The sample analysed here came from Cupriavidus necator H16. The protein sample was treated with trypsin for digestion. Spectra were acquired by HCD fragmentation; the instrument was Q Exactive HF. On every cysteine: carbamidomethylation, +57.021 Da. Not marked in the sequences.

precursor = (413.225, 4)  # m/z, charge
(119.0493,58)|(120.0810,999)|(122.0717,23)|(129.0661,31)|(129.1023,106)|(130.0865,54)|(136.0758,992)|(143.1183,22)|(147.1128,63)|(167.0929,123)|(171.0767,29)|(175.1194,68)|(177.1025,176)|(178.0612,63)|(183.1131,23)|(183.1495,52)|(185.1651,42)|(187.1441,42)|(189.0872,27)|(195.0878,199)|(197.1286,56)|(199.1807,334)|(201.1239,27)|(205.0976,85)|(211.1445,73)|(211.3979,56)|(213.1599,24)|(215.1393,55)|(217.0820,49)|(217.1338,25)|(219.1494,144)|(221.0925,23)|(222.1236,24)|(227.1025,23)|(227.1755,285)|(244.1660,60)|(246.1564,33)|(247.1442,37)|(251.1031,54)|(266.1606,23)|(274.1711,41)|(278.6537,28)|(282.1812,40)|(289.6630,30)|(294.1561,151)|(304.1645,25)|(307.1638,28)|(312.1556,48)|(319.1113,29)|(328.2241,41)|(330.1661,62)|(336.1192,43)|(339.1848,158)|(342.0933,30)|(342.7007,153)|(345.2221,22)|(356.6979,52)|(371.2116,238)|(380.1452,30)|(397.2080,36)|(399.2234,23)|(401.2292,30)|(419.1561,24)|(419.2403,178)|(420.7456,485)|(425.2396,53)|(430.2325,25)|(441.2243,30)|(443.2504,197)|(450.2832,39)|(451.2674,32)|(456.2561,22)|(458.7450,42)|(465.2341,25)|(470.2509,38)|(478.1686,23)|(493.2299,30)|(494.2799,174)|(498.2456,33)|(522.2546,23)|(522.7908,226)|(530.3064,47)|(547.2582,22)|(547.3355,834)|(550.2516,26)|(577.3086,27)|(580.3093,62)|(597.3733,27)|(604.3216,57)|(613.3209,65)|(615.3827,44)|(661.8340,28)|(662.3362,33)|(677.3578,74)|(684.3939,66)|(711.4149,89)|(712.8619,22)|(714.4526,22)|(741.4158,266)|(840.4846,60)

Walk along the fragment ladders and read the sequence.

With a charge of 4+, the precursor at m/z 413.225 amounts to 1648.871 Da as a neutral molecule.

The y series is read from the C-terminus and starts from water plus a proton (19.018):
y1 147.1128: +128.0950 = K
y3 450.2832: +303.1704 = maybe F + R; order not shown
y4 547.3355: +97.0523 = P
y5 684.3939: +137.0584 = H
y6 741.4158: +57.0219 = G
y7 840.4846: +99.0688 = V
The gap from the last y ion to the whole peptide (MH+) is 809.39, which corresponds to a gap that this step does not resolve

The b ladder begins at 1.007 (a proton) and is read from the N-terminus:
b2 227.1755: +226.1682 = possibly L/I + L/I
b3 328.2241: +101.0486 = T
b4 443.2504: +115.0263 = D

Across the two ladders, b 443.2504 to the complement of y 840.4846: 367.15 = a gap that this step does not resolve

Putting the steps together: (226.1682 Da)TD(367.15 Da)VGHP(303.1704 Da)K. This is not a full sequence.

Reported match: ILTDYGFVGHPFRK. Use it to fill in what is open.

226.1682 = IL (calculated 226.168)
367.15 = YGF (calculated 367.153)
303.1704 = FR (calculated 303.170)
The peptide's calculated mass is 1648.873 Da.

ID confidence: 99%
Interpreted peaks:
* 120.0810 = imm F
* 136.0758 = imm Y
* 547.3355 = y4+
* 420.7456 = y7++
* 199.1807 = a2+
* 227.1755 = b2+
* 741.4158 = y6+
* 371.2116 = y6++
* 522.7908 = y9++
* 195.0878 = int GH
* 443.2504 = b4+
* 177.1025 = int GF-CO
* 494.2799 = y8++
* 342.7007 = y5++
* 294.1561 = int VGH
* 219.1494 = int FV-CO
* 167.0929 = int GH-CO
* 129.1023 = y1-H2O+
* 205.0976 = int GF
* 684.3939 = y5+
* 147.1128 = y1+
* 330.1661 = int LTD
* 840.4846 = y7+
* 604.3216 = y10++
* 197.1286 = int LT-H2O
* 215.1393 = int LT
* 130.0865 = y1-NH3+
* 425.2396 = b4-H2O+
* 217.0820 = int TD
* 312.1556 = int LTD-H2O
* 530.3064 = y4-NH3+
* 336.1192 = int DYG
* 187.1441 = int LT-CO
* 274.1711 = y4++
* 328.2241 = b3+
* 450.2832 = y3+
* 247.1442 = int FV
* 662.3362 = y11++ iso1
* 380.1452 = int TDY
* 493.2299 = int LTDY
* 401.2292 = int PFR
* 441.2243 = int FVGH
* 661.8340 = y11++
* 189.0872 = int TD-CO
* 217.1338 = y3-NH3++
* 304.1645 = int GFV
* 221.0925 = int YG